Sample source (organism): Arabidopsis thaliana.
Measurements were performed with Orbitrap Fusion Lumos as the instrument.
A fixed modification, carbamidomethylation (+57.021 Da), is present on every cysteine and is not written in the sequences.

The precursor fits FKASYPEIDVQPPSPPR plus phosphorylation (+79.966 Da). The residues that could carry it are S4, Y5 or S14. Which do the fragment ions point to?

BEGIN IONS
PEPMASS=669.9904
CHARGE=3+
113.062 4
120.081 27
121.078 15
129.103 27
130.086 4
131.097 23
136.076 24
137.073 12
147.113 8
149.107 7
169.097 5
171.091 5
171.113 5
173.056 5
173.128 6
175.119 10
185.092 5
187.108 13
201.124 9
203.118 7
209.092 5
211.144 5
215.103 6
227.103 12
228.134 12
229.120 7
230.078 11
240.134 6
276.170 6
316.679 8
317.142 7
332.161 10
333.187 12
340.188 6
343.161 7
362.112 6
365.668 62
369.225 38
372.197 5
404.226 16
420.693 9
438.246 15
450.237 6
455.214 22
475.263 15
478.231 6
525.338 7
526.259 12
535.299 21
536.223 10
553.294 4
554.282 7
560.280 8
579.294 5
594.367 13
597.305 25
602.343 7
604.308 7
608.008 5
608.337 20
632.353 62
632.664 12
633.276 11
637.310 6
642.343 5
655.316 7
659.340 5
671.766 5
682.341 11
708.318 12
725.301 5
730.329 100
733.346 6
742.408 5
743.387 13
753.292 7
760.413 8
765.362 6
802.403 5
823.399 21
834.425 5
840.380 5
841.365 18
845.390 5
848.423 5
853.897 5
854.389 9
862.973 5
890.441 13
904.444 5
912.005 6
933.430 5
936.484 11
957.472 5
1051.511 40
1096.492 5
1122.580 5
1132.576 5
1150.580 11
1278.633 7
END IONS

The evidence from y6²⁺ at 365.668, y6 at 730.329 and b9 at 1051.511 fits S14 and not Y5. The ions y6²⁺ at 365.668, y6 at 730.329 and b9 at 1051.511 fit S14 and not S4. FKASYPEIDVQPPS(ph)PPR, modified at S14.

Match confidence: 99%
Assigned peaks: y1 +R at 175.119 | y3 +PP at 369.225 | y4 +S(ph) at 536.223 | y5 +P at 633.276 | y5²⁺ at 317.142 | y6 +P at 730.329 | y6²⁺ at 365.668 | b2 +FK at 276.170 | b5 +ASY at 597.305 | b7 +PE at 823.399 | b8 +I at 936.484 | b9 +D at 1051.511 | b9²⁺ at 526.259 | b10 +V at 1150.580 | b11 +Q at 1278.633 | y4-H3PO4 at 438.246 | y5-H3PO4 at 535.299 | y6-H3PO4 at 632.353 | y6-H3PO4²⁺ at 316.679 | y7-H3PO4 at 760.413 | y7-H2O at 840.380 | y7-NH3 at 841.365 | y7-H2O²⁺ at 420.693 | b5-H2O at 579.294 | b10-H2O at 1132.576 | a10 at 1122.580 | int. DV-CO at 187.108 | int. ID-CO at 201.124 | int. PE-H2O at 209.092 | int. DV at 215.103 | int. PE at 227.103 | int. VQ at 228.134 | int. ID at 229.120 | int. PEI at 340.188 | int. DVQ at 343.161 | int. PPS(ph) at 362.112 | int. KASY at 450.237 | int. PEID at 455.214 | int. PEIDV at 554.282 | int. PEIDVQ at 682.341 | F immonium at 120.081 | Y immonium at 136.076